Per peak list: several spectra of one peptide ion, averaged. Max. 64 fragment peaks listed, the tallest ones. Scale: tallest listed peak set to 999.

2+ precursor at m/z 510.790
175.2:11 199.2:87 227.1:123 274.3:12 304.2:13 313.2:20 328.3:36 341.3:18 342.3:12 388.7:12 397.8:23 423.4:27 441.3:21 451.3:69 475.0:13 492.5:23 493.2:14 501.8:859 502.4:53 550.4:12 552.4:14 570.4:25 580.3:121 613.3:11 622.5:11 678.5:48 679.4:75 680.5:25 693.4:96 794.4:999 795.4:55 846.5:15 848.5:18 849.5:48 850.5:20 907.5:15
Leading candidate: IITLEFER (0.99)
Calculated mass: 1019.5651 Da
Protein match: Fatty acid synthase subunit beta (fas1, Q9UUG0)
Protein positions: 94-101
Organism: Schizosaccharomyces pombe
Fragment assignments:
175.2 11 unknown
199.2 87 a2
227.1 123 b2
274.3 12 unknown
304.2 13 y2
313.2 20 unknown
328.3 36 b3
341.3 18 unknown
342.3 12 unknown
388.7 12 unknown
397.8 23 y6(2+)
423.4 27 b4-H2O
441.3 21 b4
451.3 69 y3
475.0 13 unknown
492.5 23 unknown
493.2 14 unknown
501.8 859 prec-H2O(2+)
502.4 53 unknown
550.4 12 unknown
552.4 14 b5-H2O
570.4 25 b5
580.3 121 y4
613.3 11 unknown
622.5 11 unknown
678.5 48 unknown
679.4 75 unknown
680.5 25 unknown
693.4 96 y5
794.4 999 y6
795.4 55 y6 iso1
846.5 15 b7
848.5 18 unknown
849.5 48 unknown
850.5 20 unknown
907.5 15 unknown

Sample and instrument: Material from Schizosaccharomyces pombe was analysed. Method used for fragmentation: CID. Low-resolution MS/MS; allow 0.5 m/z on fragment masses.